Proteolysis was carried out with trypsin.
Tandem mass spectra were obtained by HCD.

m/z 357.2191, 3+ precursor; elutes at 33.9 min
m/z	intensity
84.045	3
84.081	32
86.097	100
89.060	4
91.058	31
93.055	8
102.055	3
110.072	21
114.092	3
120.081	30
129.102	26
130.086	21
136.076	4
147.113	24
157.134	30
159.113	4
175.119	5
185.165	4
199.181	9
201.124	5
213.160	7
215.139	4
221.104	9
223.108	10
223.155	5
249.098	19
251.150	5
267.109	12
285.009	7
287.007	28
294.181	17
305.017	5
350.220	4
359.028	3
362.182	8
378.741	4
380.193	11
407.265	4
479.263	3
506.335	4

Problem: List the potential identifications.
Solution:
#1 AIEHIVLFK, high

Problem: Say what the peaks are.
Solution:
imm(E-H2O): 84.045
imm(K-NH3): 84.081
imm(L/I): 86.097
imm(E): 102.055
imm(H): 110.072
imm(F): 120.081
y1-H2O: 129.102
y1-NH3: 130.086
y1: 147.113
a2: 157.134
internal IV-CO: 185.165
internal IV: 213.160
internal HI-CO: 223.155
internal EH-H2O: 249.098
internal HI: 251.150
internal EH: 267.109
y2: 294.181
internal HIV: 350.220
internal IEH-H2O: 362.182
y6++: 378.741
internal IEH: 380.193
y3: 407.265
internal EHIV: 479.263
y4: 506.335

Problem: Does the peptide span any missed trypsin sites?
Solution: Missed cleavages: none.

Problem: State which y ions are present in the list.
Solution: y1, y2, y3, y4 and y6.

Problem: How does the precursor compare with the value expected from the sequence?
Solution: Since the calculated m/z is 357.2183, the error works out to +2.2 ppm.